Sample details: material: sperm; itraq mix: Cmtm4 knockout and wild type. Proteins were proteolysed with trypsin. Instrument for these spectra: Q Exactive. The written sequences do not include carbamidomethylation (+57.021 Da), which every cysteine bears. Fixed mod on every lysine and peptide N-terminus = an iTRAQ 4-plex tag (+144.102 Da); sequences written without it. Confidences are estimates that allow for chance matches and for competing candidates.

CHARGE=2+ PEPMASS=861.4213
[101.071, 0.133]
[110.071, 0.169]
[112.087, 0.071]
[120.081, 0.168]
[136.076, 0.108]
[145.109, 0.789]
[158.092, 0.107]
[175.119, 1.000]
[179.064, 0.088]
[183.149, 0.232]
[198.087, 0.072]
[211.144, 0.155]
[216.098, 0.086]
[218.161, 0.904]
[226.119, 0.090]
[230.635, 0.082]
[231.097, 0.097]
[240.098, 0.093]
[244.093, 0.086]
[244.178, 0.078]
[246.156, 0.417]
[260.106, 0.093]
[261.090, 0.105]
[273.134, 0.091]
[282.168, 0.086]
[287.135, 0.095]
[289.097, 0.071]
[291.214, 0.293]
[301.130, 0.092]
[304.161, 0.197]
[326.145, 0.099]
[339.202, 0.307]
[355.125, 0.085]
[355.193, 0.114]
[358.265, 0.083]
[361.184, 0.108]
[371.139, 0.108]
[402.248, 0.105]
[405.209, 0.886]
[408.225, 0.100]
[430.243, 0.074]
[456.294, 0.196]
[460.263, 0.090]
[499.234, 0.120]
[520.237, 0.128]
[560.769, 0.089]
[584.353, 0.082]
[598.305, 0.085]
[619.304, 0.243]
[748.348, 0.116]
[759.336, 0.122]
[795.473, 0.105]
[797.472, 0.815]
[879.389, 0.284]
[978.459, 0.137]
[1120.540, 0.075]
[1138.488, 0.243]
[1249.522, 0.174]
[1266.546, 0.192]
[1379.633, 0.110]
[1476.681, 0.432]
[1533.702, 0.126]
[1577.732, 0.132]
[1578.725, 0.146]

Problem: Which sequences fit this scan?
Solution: TPLQCVMEVDTER (0.99)

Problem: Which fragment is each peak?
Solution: immonium Q = 101.071, immonium R-NH3 = 112.087, cleaved tag = 145.109, y1-NH3 = 158.092, y1 = 175.119, internal PL-CO = 183.149, internal PL = 211.144, a1 = 218.161, internal TE = 231.097, b1 = 246.156, internal CV = 260.106, internal ME = 261.090, y2-NH3 = 287.135, internal QC = 289.097, y2 = 304.161, internal PLQ = 339.202, y3 = 405.209, b3 = 456.294, internal PLQC = 499.234, y4 = 520.237, b4 = 584.353, internal PLQCV = 598.305, y5 = 619.304, y6 = 748.348, y7 = 879.389, y8 = 978.459, y9 = 1138.488, y10-NH3 = 1249.522, y10 = 1266.546, y11 = 1379.633, y12 = 1476.681

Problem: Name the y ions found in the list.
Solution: y1, y2, y3, y4, y5, y6, y7, y8, y9, y10, y11 and y12.

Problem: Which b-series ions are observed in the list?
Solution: b1, b3 and b4.

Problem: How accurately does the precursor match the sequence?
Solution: Compared with the calculated m/z (861.4196), the error amounts to +2.0 ppm.